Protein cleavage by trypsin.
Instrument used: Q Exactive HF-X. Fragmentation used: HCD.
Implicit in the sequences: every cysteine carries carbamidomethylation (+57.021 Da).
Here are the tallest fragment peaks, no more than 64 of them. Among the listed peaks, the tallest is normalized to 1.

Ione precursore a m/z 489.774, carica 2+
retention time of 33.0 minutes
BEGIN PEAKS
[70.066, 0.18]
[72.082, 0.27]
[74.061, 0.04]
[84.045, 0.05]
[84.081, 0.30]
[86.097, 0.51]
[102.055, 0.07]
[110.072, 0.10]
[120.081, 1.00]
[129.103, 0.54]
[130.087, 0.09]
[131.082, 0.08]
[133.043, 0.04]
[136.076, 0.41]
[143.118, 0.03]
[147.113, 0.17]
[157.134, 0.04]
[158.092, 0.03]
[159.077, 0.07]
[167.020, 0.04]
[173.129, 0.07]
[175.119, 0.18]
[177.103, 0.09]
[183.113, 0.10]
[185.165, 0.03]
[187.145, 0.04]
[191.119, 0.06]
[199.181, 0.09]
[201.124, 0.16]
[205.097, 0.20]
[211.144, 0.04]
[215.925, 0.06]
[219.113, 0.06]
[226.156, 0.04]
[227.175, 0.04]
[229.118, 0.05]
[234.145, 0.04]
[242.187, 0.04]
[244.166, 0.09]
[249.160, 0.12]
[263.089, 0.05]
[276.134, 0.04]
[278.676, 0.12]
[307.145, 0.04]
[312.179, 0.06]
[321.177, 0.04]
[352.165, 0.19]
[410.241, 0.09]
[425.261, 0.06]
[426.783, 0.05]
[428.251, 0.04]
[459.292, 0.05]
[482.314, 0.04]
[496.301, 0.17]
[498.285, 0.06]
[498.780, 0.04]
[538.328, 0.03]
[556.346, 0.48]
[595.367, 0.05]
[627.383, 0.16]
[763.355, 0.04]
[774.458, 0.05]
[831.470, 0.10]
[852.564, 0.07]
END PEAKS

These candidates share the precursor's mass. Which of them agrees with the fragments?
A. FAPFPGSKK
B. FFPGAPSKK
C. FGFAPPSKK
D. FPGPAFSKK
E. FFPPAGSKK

Option C: FGFAPPSKK. b and y ion matches: 3 for A, 3 for B, 9 for C, 2 for D and 2 for E.

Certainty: firm
Annotated peaks: 70.066 (imm. P), 84.081 (imm. K-NH3), 120.081 (imm. F), 129.103 (y1-H2O), 130.087 (y1-NH3), 147.113 (y1), 177.103 (a2), 205.097 (b2), 276.134 (int GFA), 278.676 (y5^2+), 352.165 (b3), 410.241 (int PPSK), 459.292 (y4), 556.346 (y5), 627.383 (y6), 774.458 (y7), 831.470 (y8)